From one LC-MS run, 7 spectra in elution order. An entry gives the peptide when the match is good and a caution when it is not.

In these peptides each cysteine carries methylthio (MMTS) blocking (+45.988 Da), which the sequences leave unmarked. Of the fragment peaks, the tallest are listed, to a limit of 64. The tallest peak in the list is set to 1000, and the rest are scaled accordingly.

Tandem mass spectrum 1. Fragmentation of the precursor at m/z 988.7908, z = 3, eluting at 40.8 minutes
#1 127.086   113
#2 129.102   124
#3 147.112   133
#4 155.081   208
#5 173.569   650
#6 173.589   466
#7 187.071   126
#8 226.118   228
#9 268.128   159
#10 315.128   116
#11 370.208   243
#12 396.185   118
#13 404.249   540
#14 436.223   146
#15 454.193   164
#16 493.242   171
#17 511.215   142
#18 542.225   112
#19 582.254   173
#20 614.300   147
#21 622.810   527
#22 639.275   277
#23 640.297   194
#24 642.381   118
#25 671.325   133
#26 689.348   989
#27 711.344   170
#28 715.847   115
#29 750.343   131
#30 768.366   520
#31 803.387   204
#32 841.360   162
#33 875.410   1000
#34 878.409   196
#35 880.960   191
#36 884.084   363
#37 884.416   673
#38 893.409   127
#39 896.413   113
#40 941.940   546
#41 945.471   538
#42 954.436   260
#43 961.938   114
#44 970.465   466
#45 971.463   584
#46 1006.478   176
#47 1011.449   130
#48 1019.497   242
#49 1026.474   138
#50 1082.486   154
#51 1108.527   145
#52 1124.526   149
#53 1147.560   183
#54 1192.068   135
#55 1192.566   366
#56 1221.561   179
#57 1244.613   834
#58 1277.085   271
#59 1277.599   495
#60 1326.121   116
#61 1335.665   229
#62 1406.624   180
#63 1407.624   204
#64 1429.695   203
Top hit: none found

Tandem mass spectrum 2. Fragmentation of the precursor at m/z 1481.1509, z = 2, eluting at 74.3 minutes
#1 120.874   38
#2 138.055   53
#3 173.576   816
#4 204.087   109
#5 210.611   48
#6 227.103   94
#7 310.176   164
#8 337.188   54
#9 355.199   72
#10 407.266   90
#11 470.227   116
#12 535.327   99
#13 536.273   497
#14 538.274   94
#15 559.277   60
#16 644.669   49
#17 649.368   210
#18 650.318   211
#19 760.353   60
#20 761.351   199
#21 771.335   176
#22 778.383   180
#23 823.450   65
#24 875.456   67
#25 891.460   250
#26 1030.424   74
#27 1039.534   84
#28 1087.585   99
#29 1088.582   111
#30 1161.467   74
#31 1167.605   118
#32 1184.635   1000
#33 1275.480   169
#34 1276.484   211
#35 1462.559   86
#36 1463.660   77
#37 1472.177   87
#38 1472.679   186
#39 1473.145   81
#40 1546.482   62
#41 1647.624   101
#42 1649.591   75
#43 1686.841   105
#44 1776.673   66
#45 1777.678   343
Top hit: unknown
Several fragments fit a peptide of similar m/z: KPEDWDEEMDGEWEPPVIQNPEYK, 2+, precursor 1480.65. Ions: y2 (310.176) | b3 (355.199) | b4 (470.227) | y4 (536.273) | y5 (650.318) | b6 (771.335) | y7 (891.460) | y9 (1087.585) | y10 (1184.635) | b10 (1275.480) | b13 (1647.624) | b14 (1776.673)

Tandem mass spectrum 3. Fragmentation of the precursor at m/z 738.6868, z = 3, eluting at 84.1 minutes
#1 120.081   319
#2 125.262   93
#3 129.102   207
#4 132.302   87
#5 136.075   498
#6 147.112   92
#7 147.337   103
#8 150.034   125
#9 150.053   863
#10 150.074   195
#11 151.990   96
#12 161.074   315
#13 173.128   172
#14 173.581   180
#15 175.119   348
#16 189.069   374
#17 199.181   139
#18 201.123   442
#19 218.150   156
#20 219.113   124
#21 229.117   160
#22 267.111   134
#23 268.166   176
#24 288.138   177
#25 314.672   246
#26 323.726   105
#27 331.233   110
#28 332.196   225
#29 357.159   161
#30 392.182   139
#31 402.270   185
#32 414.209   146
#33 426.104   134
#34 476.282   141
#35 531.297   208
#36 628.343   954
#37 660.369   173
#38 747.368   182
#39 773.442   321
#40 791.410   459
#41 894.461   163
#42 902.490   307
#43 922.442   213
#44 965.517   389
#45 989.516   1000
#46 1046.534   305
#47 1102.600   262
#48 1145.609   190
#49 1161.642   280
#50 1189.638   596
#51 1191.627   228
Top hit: none found

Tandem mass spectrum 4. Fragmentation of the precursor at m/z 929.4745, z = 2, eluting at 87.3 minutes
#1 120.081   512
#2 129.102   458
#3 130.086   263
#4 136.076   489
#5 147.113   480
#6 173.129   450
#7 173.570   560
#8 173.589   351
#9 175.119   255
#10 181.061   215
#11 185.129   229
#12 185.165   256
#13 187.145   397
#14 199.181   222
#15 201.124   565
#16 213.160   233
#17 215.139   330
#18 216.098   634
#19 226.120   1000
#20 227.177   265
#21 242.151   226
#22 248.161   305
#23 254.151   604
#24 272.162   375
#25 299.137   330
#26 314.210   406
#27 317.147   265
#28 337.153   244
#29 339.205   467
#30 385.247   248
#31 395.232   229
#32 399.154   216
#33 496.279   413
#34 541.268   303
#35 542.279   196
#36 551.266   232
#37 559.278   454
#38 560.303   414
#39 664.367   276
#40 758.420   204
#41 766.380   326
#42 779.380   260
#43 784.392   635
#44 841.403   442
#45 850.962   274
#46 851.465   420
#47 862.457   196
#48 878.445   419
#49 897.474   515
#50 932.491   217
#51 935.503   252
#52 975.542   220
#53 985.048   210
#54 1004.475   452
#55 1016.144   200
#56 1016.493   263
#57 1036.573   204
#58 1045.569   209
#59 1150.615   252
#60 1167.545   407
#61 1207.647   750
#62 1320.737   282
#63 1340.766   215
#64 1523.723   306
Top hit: not identified

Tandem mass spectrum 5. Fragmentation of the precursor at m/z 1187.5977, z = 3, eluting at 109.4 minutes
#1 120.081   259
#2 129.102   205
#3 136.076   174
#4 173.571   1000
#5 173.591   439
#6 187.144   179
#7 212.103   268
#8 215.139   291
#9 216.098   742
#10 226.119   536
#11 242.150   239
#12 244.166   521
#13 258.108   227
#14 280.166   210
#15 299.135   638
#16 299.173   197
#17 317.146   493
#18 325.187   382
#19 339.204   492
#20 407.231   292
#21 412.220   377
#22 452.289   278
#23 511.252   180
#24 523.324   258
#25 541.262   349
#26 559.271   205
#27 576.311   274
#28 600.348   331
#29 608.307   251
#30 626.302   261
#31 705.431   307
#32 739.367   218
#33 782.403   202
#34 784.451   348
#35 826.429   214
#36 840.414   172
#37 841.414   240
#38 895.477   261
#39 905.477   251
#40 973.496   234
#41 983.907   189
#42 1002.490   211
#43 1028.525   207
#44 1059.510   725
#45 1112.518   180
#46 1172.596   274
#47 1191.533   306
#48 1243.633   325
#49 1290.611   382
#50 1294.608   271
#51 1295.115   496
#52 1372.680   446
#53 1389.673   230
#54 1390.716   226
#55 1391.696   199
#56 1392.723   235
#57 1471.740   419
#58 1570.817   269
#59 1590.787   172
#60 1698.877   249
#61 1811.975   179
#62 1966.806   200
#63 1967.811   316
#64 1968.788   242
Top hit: no reliable match

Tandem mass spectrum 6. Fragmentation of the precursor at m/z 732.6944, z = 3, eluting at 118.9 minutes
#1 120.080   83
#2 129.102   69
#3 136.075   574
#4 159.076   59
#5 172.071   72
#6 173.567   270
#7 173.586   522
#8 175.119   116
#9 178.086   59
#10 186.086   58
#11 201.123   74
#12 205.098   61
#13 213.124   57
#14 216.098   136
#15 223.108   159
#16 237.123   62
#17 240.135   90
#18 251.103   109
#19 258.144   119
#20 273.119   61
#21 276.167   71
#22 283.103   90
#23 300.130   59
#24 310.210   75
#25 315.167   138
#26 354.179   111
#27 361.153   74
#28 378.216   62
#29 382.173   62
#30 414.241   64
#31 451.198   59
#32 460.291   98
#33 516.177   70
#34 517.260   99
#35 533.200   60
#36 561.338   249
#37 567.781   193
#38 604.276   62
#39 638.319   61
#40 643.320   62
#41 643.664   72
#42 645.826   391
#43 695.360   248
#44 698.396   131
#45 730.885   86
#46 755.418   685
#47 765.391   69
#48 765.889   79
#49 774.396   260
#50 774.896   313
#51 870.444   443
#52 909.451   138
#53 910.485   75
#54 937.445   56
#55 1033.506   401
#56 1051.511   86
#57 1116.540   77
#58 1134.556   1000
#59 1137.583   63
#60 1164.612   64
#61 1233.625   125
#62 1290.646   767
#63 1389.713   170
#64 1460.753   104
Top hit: unassigned

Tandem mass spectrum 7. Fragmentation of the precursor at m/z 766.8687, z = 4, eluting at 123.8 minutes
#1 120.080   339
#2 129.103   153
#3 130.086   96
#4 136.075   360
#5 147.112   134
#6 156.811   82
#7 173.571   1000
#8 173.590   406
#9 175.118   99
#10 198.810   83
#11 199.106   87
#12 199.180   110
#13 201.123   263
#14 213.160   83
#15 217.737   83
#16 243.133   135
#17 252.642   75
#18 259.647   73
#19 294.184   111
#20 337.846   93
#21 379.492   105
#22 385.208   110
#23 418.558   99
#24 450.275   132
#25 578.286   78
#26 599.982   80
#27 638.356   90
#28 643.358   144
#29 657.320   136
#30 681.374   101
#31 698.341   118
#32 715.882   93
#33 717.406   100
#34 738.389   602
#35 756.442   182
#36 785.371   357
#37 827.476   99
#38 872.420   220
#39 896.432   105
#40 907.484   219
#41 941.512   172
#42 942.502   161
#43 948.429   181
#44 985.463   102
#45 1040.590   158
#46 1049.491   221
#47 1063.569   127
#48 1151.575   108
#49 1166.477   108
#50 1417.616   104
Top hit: unassigned

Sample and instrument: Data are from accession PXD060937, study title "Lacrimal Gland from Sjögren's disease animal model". Organism(s): Mus musculus. Sample details: material: lacrimal gland; strain: NOR/LtJ (NOD-derived); health: Sjögren's disease model (dry eye); time: 38 weeks of age; extract: urea lysate, S-Trap tryptic digest. Enzymatic digestion was performed using trypsin. Spectra from Orbitrap Fusion ETD, fragmentation method HCD.